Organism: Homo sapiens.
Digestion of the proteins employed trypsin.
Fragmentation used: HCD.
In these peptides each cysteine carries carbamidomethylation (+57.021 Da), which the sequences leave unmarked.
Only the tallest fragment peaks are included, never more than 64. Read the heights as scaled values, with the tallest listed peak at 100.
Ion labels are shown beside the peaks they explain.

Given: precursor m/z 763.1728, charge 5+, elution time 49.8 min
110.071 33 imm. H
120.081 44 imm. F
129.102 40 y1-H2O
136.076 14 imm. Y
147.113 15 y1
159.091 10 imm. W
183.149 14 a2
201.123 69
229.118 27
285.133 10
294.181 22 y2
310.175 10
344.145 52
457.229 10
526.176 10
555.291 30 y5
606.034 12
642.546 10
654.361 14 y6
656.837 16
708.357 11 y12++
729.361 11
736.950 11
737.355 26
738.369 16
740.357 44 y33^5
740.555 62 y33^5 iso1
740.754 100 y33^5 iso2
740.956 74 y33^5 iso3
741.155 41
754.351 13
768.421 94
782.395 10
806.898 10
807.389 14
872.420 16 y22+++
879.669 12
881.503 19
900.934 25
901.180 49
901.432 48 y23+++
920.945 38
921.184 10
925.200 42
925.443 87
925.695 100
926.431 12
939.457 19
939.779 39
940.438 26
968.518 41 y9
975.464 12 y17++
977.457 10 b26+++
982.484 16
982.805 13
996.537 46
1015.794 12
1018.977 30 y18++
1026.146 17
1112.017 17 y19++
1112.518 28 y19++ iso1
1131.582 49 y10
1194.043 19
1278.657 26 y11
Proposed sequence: IPSSHTLMKGGSTKYWSGNSEFHFYSINVGGFFK picked at isotope +1 (prob. 90%)
Modified residues: none | Molecular formula: C177H252N44O49S | Intensity explained: 43% | Protein match: Tumor necrosis factor ligand superfamily member 11 (TNFSF11, O14788) | Location: 249-282 | Taxon: Homo sapiens | Measured neutral mass: 3810.828 Da (M+1 peak) | Residues the ladder does not order: P2-G11, T13-Y15, G18-F22, I27-N28, G30-F32